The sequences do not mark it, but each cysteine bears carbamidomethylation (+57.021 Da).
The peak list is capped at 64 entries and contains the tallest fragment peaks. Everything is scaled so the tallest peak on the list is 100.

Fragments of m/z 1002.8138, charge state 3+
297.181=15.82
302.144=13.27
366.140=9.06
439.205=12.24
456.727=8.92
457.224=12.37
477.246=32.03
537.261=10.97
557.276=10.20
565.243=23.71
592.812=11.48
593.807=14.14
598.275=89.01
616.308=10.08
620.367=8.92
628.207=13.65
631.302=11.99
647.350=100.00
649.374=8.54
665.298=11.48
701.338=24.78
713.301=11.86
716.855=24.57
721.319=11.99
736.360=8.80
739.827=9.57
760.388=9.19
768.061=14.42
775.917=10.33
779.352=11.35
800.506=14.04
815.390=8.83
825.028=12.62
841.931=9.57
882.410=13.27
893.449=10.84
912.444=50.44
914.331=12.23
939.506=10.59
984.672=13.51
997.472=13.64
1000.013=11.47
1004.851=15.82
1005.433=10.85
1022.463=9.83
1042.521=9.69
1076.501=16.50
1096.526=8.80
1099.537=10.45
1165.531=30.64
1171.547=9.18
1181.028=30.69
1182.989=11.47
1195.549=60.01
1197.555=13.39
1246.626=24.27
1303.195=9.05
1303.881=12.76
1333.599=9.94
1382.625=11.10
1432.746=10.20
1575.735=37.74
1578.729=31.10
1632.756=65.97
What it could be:
1. GLPGPPGAP[+15.9949]GPQGFQGPPGEPGEPGGSGPMGPR [very low, 35%]
Fragment assignments: 456.727 y10²⁺, 477.246 PGPPGA internal, 557.276 y5, 598.275 y13²⁺, 647.350 b8, 701.338 y7, 739.827 y16²⁺, 760.388 b9, 779.352 y17-H2O²⁺, 815.390 y9, 912.444 y10, 1042.521 b12, 1099.537 b13, 1171.547 y25-H2O²⁺, 1195.549 y13, 1246.626 b14, 1575.735 y17, 1632.756 y18

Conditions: The biological material was derived from Mus musculus. The study asks how loss of the transmembrane protein TMEM232 causes immotile, malformed sperm and male infertility in mice. Sperm from caudal epididymides of three Tmem232 knockout and three wild-type adult mice were compared by TMT-labelled quantitative proteomics. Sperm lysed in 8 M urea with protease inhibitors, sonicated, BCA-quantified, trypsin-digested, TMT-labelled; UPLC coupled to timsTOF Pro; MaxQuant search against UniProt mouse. Recorded for this sample: material: sperm from caudal epididymis; time: 8 weeks old; multiplexed genotypes: Tmem232 knockout and wild type. For digestion, trypsin was used. MS instrument: timsTOF Pro. Fragment peaks have been charge-reduced to 1+ wherever their charge could be determined.